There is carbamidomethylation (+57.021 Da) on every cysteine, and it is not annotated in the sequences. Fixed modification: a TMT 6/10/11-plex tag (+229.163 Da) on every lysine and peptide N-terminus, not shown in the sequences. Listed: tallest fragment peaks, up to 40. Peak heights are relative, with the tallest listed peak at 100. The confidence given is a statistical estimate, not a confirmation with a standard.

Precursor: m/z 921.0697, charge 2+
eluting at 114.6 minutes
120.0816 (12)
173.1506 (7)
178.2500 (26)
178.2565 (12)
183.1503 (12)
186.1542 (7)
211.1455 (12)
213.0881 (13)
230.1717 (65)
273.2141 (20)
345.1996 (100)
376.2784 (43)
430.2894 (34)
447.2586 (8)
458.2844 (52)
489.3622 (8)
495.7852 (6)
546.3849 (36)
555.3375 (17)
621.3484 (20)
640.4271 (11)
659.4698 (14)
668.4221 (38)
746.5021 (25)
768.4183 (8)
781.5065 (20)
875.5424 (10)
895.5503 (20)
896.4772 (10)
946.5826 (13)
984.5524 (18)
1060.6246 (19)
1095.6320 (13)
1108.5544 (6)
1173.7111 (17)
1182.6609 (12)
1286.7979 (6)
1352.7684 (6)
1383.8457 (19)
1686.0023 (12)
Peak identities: 183.1503: int. LP-CO, 211.1455: int. LP, 230.1717: cleaved tag, 345.1996: b1, 376.2784: y1, 430.2894: a2, 458.2844: b2, 489.3622: y2, 546.3849: y3, 555.3375: b3, 640.4271: a4, 659.4698: y4, 668.4221: b4, 746.5021: y5, 781.5065: b5, 875.5424: y6, 895.5503: b6, 946.5826: y7, 1060.6246: y8, 1095.6320: b8, 1173.7111: y9, 1182.6609: b9, 1286.7979: y10, 1352.7684: b11, 1383.8457: y11
Proposed sequence: DLPLLNAESLGIK
ID confidence: very strong
Modifications: only the fixed ones
Molecular formula: C78[13C]8H147N17[15N]2O24
Bonds covered: 12 of 12
Taxon: Desulfitobacterium hafniense
Neutral mass: 1840.125 Da

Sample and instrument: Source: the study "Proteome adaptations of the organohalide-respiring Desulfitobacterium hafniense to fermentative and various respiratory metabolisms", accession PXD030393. The sample analysed here came from Desulfitobacterium hafniense DCB-2. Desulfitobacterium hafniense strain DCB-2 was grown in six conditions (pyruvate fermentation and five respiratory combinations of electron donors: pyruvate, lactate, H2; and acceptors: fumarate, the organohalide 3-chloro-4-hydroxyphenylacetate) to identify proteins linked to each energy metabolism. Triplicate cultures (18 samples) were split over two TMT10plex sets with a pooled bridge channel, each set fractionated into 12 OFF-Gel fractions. Conditions of this sample: strain: DCB-2; material: cells; extract: OFF-Gel peptide fraction; fraction: 01. The sample was digested using trypsin. Peptides were fragmented with HCD and the spectra were recorded on Orbitrap Fusion Lumos.